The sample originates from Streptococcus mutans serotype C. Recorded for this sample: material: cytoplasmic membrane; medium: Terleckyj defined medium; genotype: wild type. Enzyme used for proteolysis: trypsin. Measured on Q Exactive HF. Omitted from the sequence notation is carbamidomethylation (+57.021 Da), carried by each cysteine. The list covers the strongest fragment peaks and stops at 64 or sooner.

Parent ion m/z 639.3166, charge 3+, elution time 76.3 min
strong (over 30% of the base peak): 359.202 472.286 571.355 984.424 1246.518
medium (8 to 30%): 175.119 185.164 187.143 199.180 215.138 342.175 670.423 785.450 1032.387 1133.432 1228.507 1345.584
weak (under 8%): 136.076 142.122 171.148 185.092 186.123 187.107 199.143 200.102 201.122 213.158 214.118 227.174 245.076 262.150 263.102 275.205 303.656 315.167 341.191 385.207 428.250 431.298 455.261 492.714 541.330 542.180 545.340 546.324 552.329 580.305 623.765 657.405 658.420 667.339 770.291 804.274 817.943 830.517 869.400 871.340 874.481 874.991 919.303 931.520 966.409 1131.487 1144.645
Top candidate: LTLDHSSDDFDVVIPSR
Confidence in the match: firm
Other candidates: none
PTMs: none | Elemental formula: C83H130N22O30 | Error: -2.3 ppm | Bonds covered: 12 of 16 | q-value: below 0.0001 | Protein match: Beta sliding clamp (dnaN, A0AAX1K1D9) | Residues the ladder does not order: L1-T2, L3-H5, S7-D8
Ions assigned:
int(VV-CO)	171.148
y1	175.119
int(PS)	185.092
int(VI-CO)	185.164
a2	187.143
int(VV)	199.143
int(VI)	213.158
b2	215.138
y2	262.150
int(DF)	263.102
y3-H2O	341.191
y3-NH3	342.175
y3	359.202
y4-NH3	455.261
y4	472.286
b9^2	492.714
y5	571.355
b5	580.305
b11^2	623.765
b6	667.339
y6	670.423
y7	785.450
b8	869.400
b9-H2O	966.409
b9	984.424
b10	1131.487
b11-H2O	1228.507
b11	1246.518
b12	1345.584